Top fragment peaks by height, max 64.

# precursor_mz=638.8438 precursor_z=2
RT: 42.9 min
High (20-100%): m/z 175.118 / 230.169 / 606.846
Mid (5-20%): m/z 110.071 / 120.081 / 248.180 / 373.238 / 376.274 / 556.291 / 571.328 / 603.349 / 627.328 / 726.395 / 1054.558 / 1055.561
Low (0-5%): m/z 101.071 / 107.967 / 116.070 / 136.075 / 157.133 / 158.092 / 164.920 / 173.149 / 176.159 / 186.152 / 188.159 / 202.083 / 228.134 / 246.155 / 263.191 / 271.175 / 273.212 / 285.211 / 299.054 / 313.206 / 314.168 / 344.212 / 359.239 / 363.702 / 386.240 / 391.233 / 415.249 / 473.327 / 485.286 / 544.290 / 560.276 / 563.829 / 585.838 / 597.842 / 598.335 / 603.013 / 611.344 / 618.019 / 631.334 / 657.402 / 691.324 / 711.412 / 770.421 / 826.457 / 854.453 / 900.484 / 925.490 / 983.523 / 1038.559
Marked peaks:
immonium Q 101.07
y1-NH3+ 158.09
y1+ 175.12
cleaved tag 230.17
y2-NH3+ 271.18
y3+ 359.24
b3-CH4SO+ 556.29
precursor-CH4SO++ 606.85
b4-CH4SO+ 627.33
y6+ 657.40
b4+ 691.32
b5-CH4SO+ 726.40
b6-CH4SO+ 854.45
y8+ 900.48
b7-CH4SO+ 925.49
Sequence: [TMT6plex]-M[Oxidation]NEAVQALR
Est. probability: 90%
Other contenders: none in contention
Modified residues: a TMT 6/10/11-plex tag on the N-terminus and oxidation on M1; Molecular formula: C50[13C]4H94N15[15N]O17S; Backbone bonds with an ion: 5 of 8; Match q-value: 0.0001; Taxon: Mus musculus; Order not shown by the fragments: N2-E3, V5-Q6, A7-L8

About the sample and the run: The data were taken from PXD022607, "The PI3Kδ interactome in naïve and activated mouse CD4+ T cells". The biological source of the sample is Mus musculus. Sample conditions: material: CD4+ T cell blasts; extract: streptavidin affinity purification; mixed: p110δ-AviTag vs control pull-down, unstimulated vs TCR-stimulated. Digest: trypsin. Acquisition: HCD on Q Exactive Plus.